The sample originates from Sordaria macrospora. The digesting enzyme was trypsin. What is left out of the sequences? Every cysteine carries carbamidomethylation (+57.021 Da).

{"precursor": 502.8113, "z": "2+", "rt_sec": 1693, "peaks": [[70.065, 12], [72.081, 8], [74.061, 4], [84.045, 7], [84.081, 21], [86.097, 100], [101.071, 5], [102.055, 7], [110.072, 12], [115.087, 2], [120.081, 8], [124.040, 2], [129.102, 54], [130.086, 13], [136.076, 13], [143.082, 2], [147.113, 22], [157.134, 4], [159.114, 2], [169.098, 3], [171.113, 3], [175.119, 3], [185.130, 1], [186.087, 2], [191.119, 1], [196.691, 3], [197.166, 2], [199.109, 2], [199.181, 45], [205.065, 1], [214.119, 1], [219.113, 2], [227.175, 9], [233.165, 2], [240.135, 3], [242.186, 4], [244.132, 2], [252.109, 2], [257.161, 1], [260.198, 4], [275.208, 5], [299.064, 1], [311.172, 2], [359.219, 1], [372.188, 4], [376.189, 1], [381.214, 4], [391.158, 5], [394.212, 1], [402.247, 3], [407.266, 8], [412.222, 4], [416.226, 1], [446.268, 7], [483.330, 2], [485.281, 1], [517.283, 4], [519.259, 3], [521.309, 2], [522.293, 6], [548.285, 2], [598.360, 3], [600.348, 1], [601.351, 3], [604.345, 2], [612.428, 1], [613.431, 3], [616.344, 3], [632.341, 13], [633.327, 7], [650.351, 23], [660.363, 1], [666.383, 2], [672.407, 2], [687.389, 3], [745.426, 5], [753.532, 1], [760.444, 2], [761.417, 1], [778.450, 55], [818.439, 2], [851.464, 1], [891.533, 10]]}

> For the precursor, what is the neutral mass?
1003.608 Da, i.e. (m/z − 1.00728) × 2.

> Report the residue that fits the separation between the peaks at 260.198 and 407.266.
The residue matching the gap of 147.068 is phenylalanine (F), residue mass 147.068.

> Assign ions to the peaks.
84.045,Q-17 immonium
84.081,K-17 immonium
86.097,L/I immonium
101.071,Q immonium
120.081,F immonium
129.102,y1-18
130.086,y1-17
147.113,y1
199.181,a2
227.175,b2
233.165,b4-18^2
242.186,y2-18
257.161,int. KQ
260.198,y2
372.188,int. KQD
376.189,int. DFL
381.214,y6-17^2
407.266,y3
446.268,y7^2
483.330,b4
519.259,int. KQDF
522.293,y4
598.360,b5
632.341,y5-18
633.327,y5-17
650.351,y5
745.426,b6
760.444,y6-18
761.417,y6-17
778.450,y6
891.533,y7

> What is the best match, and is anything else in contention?
LLKQDFLK
Match confidence: very high, 99%

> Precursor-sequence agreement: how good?
The mass error is +1.4 ppm, as the calculated m/z is 502.8106.